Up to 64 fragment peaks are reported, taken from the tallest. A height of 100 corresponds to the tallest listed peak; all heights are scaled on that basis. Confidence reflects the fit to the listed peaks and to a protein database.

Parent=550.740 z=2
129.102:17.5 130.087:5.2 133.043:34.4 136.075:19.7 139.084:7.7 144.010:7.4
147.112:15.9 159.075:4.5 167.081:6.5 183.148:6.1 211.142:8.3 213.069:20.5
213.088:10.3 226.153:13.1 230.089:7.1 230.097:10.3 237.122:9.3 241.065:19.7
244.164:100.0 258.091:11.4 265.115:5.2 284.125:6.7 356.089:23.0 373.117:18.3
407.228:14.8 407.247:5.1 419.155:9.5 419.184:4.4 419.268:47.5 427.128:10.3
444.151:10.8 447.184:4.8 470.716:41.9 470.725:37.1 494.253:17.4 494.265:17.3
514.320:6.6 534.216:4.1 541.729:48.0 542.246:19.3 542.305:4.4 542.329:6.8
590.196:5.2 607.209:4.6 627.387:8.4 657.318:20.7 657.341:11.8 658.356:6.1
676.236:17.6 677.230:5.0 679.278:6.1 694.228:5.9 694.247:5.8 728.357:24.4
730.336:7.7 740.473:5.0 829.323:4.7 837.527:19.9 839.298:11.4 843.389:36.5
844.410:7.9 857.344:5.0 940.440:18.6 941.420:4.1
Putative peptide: C[Carbamidomethyl]PDAYSYPK, probability 0.99
Matched intensity: 58%
Cleavages seen: 8 of 8
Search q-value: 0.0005
Observed mass: 1099.465 Da
Fragment ions: 244.164 [y2], 541.729 [p-H2O^2], 470.725 [y8^2], 843.389 [y7], 133.043 [a1], 728.357 [y6], 657.318 [y5], 136.075 [immonium Y], 940.440 [y8], 373.117 [b3], 676.236 [b6-H2O], 129.102 [y1-H2O], 494.265 [y4], 147.112 [y1], 407.228 [y3], 226.153 [y2-H2O], 258.091 [b2], 839.298 [b7-H2O], 444.151 [b4], 213.088 [internal PD], 230.097 [a2], 284.125 [internal PDA], 694.247 [b6], 130.087 [y1-NH3], 677.230 [b6-H2O M+1], 447.184 [internal PDAY], 607.209 [b5], 534.216 [internal PDAYS]

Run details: Sample organism: Vitis vinifera. The study optimises a vacuum-infiltration-centrifugation method to extract apoplastic fluid from grapevine leaves for simultaneous proteome and metabolome profiling. Two cultivars, Trincadeira and Regent, were sampled from clonal plants. Proteins were fractionated by 1D gel and digested in-gel. The sample: material: leaf apoplastic fluid; extract: apoplastic proteins, methanol/ammonium acetate precipitated, in-gel trypsin digest. Digestion enzyme: trypsin. Measured on TripleTOF 6600.